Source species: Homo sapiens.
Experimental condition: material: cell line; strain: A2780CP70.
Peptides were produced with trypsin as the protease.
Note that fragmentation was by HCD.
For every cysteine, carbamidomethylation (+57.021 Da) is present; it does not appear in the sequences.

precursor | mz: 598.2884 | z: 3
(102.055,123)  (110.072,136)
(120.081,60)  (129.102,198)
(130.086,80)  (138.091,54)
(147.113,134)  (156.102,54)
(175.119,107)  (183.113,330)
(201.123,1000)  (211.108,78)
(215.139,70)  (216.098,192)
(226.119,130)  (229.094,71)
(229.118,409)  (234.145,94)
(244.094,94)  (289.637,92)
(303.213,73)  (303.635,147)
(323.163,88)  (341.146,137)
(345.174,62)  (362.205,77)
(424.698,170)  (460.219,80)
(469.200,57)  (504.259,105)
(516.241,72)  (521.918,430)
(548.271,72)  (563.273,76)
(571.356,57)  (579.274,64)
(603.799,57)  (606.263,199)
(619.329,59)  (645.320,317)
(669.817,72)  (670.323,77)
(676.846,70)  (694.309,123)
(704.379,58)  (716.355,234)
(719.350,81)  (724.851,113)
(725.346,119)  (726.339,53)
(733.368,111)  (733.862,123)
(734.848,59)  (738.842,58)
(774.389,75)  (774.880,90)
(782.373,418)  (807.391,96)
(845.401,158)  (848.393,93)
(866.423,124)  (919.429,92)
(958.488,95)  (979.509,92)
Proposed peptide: EVPQDQHLEAPADQSK selected as M+1
Estimated probability: 90%
Molecular formula: C75H118N22O29
Intensity explained: 64%
Cleavages seen: 10 of 15
From protein: Small ribosomal subunit protein mS23 (MRPS23, Q9Y3D9)
Location: 170-185
Neutral mass: 1791.843 Da (M+1 peak)
Residues whose order the peaks leave open: E1-V2, P3-Q4, D5-H7, A12-D13
Matched peaks: 147.113: y1 +K, 234.145: y2 +S, 362.205: y3 +Q, 548.271: y5 +AD, 645.320: y6 +P, 323.163: y6 2+, 716.355: y7 +A, 845.401: y8 +E, 958.488: y9 +L, 669.817: y12 2+ +DQH, 782.373: y14 2+ +PQ, 521.918: y14 3+, 229.118: b2 +EV, 129.102: y1-H2O, 130.086: y1-NH3, 345.174: y3-NH3, 603.799: y11-NH3 2+, 724.851: y13-H2O 2+, 211.108: b2-H2O, 102.055: a1, 201.123: a2, 216.098: int. QS, 226.119: int. PQ, 244.094: int. QD, 341.146: int. PQD, 606.263: int. PQDQH, 719.350: int. PQDQHL, 110.072: imm H, 670.323: y12 2+ M+1, 725.346: y13-H2O 2+ M+1